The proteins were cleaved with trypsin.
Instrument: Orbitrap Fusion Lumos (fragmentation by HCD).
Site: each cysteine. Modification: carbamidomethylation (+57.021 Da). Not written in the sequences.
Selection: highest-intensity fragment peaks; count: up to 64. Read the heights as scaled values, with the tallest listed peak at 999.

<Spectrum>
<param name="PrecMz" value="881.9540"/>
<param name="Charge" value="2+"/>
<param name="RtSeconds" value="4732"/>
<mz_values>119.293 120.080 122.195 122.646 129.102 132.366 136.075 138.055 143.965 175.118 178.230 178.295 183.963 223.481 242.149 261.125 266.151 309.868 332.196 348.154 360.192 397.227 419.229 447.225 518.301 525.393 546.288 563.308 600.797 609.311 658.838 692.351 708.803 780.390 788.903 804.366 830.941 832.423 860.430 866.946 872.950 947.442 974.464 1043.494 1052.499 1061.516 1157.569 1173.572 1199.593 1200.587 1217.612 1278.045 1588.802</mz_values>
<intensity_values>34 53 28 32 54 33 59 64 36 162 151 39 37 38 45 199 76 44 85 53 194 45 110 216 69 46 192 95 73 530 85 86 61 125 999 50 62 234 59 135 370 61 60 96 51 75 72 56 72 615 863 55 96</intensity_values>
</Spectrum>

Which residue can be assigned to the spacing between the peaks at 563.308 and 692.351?
Peak-to-peak difference 129.043; matches glutamate (E), residue mass 129.043.

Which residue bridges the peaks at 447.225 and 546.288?
Observed 99.063, residue mass 99.068, matched to valine (V).

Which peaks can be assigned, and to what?
ion	m/z
imm(Y)	136.075
y1	175.118
internal PY	261.125
b3-18	266.151
internal SPY	348.154
internal PYV	360.192
internal PWI	397.227
a4	419.229
b4	447.225
a5	518.301
b5	546.288
y4	563.308
y9-17^2+	600.797
y9^2+	609.311
y10^2+	658.838
y5	692.351
y12-17^2+	780.390
y12^2+	788.903
y6-17	804.366
y13^2+	832.423
precursor-18^2+	872.950
y9-18	1199.593
b10	1200.587
y9	1217.612
b13	1588.802

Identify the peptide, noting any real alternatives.
- VSPYVPWIEETMRR [confident]

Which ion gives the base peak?
The ion observed at m/z 788.903 is y12^2+. It represents the last 12 residues (PYVPWIEETMRR), charge 2+.

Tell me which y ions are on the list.
y1, y4, y5, y9, y10, y12 and y13.

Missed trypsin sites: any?
The count is 1, after R13.